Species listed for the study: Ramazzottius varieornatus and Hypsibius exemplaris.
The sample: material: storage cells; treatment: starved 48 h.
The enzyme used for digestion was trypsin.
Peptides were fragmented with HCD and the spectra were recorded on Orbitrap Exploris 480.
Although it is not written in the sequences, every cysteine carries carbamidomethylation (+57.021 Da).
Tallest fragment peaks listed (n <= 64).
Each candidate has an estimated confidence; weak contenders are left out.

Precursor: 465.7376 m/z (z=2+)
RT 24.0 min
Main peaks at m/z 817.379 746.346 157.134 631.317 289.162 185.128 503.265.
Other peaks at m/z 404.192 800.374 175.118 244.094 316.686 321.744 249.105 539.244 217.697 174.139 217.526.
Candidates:
1. IADQVDNR, probability 99%
PTMs: none | Formula: C37H63N13O15 | Calculated monoisotopic mass: 929.4567 Da | Precursor error: +4.3 ppm | Explained intensity: 85% | Protein: Serine hydroxymethyltransferase (BV898_11225, A0A1W0WHC8) | Organism: Hypsibius exemplaris | Order taken from the database: none
What each peak is:
157.134  a2
175.118  y1
185.128  b2
244.094  int. DQ
289.162  y2
404.192  y3
503.265  y4
631.317  y5
746.346  y6
817.379  y7